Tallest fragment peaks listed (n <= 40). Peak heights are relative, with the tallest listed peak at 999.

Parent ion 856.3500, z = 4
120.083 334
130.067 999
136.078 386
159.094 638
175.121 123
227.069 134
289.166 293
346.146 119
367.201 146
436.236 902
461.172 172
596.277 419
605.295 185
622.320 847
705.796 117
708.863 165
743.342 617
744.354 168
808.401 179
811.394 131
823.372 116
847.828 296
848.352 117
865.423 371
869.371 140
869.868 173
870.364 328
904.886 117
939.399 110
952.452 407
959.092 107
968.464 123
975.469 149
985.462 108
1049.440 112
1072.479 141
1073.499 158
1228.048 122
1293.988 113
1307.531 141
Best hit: FSTWDRDHDNYEGNC[+57.0215]AEEDQSGWWFNR selected as M+1
ID confidence: medium, 65%
Next best: FSTWDRDHDNYEGNC[+57.0215]AEEDQ[+0.9840]SGWWFNR - very low, 10%; FSTWDRDHDNYEGN[+0.9840]C[+57.0215]AEEDQSGWWFNR - very low, 5%; FSTWDRDHDN[+0.9840]YEGNC[+57.0215]AEEDQSGWWFNR - very low, 5%
Taxon: Homo sapiens; Measured neutral mass: 3421.371 Da (M+1 peak)
Interpreted peaks under the best match: y3 (436.236) | y4 (622.320) | immonium W (159.094) | y7 (952.452) | immonium Y (136.078) | y6 (865.423) | immonium F (120.083) | y2 (289.166) | y4-17 (605.295) | y5 (808.401) | y1 (175.121)

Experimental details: The analysed material came from Homo sapiens. The protease here was trypsin. Dissociation method: HCD.